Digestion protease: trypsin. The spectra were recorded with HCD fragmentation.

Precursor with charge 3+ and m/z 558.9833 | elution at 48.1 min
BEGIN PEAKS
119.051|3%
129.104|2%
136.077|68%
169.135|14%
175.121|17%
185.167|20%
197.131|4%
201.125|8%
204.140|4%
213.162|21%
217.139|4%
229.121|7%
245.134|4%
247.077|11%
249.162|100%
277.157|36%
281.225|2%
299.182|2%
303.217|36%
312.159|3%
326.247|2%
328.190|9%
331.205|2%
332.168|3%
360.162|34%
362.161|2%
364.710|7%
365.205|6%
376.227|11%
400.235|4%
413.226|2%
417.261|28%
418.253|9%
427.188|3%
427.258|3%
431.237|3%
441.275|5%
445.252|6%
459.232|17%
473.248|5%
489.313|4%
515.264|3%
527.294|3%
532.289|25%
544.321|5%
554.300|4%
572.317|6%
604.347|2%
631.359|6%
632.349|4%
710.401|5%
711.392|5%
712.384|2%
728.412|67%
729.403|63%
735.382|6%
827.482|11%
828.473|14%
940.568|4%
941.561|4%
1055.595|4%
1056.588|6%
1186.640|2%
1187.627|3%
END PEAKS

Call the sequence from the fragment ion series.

Since the precursor at m/z 558.9833 has charge 3+, its neutral mass is 1673.928 Da.

y series from the C-terminal end, starting value H2O + H+ (19.018):
y1 175.121: +156.103 = R
y2 303.217: +128.096 = K
y3 417.261: +114.044 = N
y4 532.289: +115.028 = D
y5 631.359: +99.070 = V
y6 728.412: +97.053 = P
y7 827.482: +99.070 = V
y8 940.568: +113.086 = L/I
y9 1055.595: +115.027 = D
y10 1186.640: +131.045 = M
Going from the last y ion to the whole peptide (MH+): 488.30 = a gap that this step does not resolve

b ions in order from the N-terminus, measured from a proton (1.007):
b2 277.157: +276.150 = a gap (could be L/I + Y, in either order)
b3 376.227: +99.070 = V
b4 489.313: +113.086 = L/I
b6 735.382: +246.069 = a gap (could be D + M, in either order)

The steps fix (276.150 Da)VLMDLVPVDNKR, where a mass stands for residues that they leave open. Any L could be I.

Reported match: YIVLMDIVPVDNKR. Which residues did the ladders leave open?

276.150 Da is YI, whose residues add up to 276.147.
Peptide mass: 1673.917 Da (calculated).

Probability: 99%
Explained peaks: 175.121 -> y1, 303.217 -> y2, 417.261 -> y3, 532.289 -> y4, 631.359 -> y5, 728.412 -> y6, 364.710 -> y6 2+, 827.482 -> y7, 940.568 -> y8, 1055.595 -> y9, 1186.640 -> y10, 277.157 -> b2, 376.227 -> b3, 489.313 -> b4, 735.382 -> b6, 400.235 -> y3-NH3, 515.264 -> y4-NH3, 710.401 -> y6-H2O, 711.392 -> y6-NH3, 249.162 -> a2, 169.135 -> internal-VP-CO, 185.167 -> internal-IV-CO, 197.131 -> internal-VP, 201.125 -> internal-DI-CO, 213.162 -> internal-IV, 217.139 -> internal-LM-CO, 229.121 -> internal-DI, 245.134 -> internal-LM, 247.077 -> internal-MD, 312.159 -> internal-PVD, 326.247 -> internal-IVL, 328.190 -> internal-DIV, 360.162 -> internal-LMD, 459.232 -> internal-VLMD, 473.248 -> internal-LMDI, 554.300 -> internal-PVDNK, 136.077 -> imm(Y)